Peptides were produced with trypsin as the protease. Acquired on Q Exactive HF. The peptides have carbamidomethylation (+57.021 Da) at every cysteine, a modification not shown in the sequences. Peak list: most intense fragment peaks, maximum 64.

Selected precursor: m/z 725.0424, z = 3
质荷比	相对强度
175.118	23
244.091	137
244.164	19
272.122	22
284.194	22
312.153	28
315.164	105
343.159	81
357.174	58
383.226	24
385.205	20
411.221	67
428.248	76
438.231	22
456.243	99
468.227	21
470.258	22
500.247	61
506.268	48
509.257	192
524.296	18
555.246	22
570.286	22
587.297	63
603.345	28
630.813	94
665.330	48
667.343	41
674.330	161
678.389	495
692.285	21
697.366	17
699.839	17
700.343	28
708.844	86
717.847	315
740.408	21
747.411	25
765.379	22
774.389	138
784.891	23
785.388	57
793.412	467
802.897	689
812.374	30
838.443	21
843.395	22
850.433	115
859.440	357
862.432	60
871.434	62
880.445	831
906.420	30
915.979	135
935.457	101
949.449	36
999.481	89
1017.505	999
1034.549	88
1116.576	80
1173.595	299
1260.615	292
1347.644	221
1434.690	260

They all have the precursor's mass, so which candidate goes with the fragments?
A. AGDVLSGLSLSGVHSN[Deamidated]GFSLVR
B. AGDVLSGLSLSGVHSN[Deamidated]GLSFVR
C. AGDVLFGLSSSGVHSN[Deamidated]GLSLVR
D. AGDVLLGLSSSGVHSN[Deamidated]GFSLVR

Answer D: AGDVLLGLSSSGVHSN[Deamidated]GFSLVR. b and y ions matched in the spectrum: 17 for A, 16 for B, 8 for C and 22 for D.

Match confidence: 0.99
Ion assignments:
175.118,y1
244.091,b3
272.122,int. GDV
284.194,int. LLG
315.164,a4
343.159,b4
385.205,int. GDVL
428.248,a5
438.231,b5-H2O
456.243,b5
500.247,y9-H2O++
509.257,y9++
587.297,y11++
630.813,y12++
665.330,y13-H2O++
674.330,y13++
678.389,y6
708.844,y14-H2O++
717.847,y14++
765.379,y15-H2O++
774.389,y15++
793.412,y7
802.897,y16++
850.433,y17-H2O++
859.440,y17++
862.432,y8-H2O
880.445,y8
915.979,y18++
999.481,y9-H2O
1017.505,y9
1116.576,y10
1173.595,y11
1260.615,y12
1347.644,y13
1434.690,y14